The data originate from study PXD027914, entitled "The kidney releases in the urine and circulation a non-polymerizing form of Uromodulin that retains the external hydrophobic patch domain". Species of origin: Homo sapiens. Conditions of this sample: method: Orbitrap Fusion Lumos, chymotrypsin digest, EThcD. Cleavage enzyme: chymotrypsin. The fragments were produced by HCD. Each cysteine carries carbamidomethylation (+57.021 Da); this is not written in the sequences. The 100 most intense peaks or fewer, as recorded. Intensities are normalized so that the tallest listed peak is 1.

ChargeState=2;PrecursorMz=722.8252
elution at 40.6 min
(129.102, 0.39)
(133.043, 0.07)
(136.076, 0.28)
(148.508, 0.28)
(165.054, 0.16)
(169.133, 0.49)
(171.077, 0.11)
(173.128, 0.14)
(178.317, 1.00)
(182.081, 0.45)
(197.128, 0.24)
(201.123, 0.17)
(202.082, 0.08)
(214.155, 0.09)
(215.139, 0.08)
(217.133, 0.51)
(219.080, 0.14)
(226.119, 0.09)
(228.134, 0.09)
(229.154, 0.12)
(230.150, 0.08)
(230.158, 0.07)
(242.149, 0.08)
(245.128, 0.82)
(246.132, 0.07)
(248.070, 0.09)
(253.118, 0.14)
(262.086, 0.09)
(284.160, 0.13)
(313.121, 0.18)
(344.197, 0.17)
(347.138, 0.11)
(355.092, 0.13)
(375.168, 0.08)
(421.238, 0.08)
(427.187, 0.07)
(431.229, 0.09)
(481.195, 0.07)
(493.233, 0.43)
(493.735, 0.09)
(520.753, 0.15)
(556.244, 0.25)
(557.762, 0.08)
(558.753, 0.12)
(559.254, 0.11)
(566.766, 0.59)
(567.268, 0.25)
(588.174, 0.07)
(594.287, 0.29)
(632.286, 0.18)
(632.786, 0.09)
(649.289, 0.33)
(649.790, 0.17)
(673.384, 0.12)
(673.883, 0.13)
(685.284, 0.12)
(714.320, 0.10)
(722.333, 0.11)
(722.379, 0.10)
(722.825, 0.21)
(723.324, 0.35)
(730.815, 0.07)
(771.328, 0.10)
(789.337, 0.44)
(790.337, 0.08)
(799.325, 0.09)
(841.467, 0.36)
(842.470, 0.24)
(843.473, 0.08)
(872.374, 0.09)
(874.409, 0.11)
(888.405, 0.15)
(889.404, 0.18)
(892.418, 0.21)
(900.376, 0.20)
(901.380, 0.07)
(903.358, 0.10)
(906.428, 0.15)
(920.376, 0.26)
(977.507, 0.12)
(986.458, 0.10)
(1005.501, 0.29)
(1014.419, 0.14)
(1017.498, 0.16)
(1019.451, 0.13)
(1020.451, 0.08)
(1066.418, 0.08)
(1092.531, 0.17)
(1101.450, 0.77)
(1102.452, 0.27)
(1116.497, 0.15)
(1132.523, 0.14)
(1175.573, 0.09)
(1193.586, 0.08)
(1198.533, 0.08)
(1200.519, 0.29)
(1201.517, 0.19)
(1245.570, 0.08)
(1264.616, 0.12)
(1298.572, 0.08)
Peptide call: FPVSNTNEKDMY
Assignment confidence: 0.99
Modified residues: none; Monoisotopic mass: 1443.6340 Da; Precursor mass error: +1.3 ppm; Cleavages seen: 11 of 11; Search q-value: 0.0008; Taxon: Bos taurus; Neutral mass: 1443.636 Da
Peak assignments: 245.128 is b2; 1101.450 is y9; 566.766 is b10(2+); 217.133 is a2; 182.081 is y1; 723.324 is parent(2+) 13C; 649.289 is y11(2+); 1200.519 is y10; 136.076 is Y immonium; 1102.452 is y9 13C; 556.244 is y4; 567.268 is b10(2+) 13C; 722.825 is parent(2+); 900.376 is y7; 1201.517 is y10 13C; 313.121 is y2; 632.286 is b11(2+); 889.404 is b8; 649.790 is y11(2+) 13C; 344.197 is b3; 1017.498 is b9; 1014.419 is y8; 1132.523 is b10; 284.160 is internal PVS; 685.284 is y5; 799.325 is y6; 872.374 is b8-NH3; 431.229 is b4; 632.786 is b11(2+) 13C; 557.762 is b10-H2O(2+); 375.168 is internal KDM; 901.380 is y7 13C; 246.132 is b2 13C